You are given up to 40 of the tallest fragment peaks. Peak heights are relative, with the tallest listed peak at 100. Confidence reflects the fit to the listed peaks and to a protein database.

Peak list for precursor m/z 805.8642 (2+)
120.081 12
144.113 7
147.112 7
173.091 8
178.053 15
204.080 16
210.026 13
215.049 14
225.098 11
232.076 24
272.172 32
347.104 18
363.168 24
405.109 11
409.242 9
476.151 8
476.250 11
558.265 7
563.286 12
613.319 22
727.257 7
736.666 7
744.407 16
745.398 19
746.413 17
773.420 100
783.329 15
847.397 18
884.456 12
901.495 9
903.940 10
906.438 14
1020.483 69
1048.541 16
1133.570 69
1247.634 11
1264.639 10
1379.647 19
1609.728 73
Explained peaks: 147.112 [y1], 563.286 [y5], 773.420 [y7], 901.495 [y8], 1048.541 [y9], 1264.639 [y11], 1379.647 [y12], 232.076 [b2], 347.104 [b3], 476.151 [b4], 884.456 [y8-NH3], 204.080 [a2], 363.168 [internal-SFQ], 405.109 [internal-C[Carbamidomethyl]DE], 120.081 [imm F]
Best hit: AC[Carbamidomethyl]DESFQPLGDIMK, secure
Modifications: carbamidomethylation on C2; Mass error: +1.4 ppm; Intensity explained: 38%; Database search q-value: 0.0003; Protein: GRB10-interacting GYF protein 2 (GIGYF2, Q6Y7W6); Species: Homo sapiens; Order not shown by the fragments: A1-C2, P8-L9, G10-M13

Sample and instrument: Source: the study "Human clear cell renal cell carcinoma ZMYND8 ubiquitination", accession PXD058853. The specimen is from Homo sapiens. The sample: strain: HEK293T; material: cell lysate immunoprecipitate; genotype: overexpression of tagged ZMYND8, ubiquitin and SPOP. Enzyme used for proteolysis: trypsin. Mass spectrometer used: LTQ Orbitrap Elite. Multiply charged fragments may be listed at their singly charged m/z, since the data were charge-deconvoluted.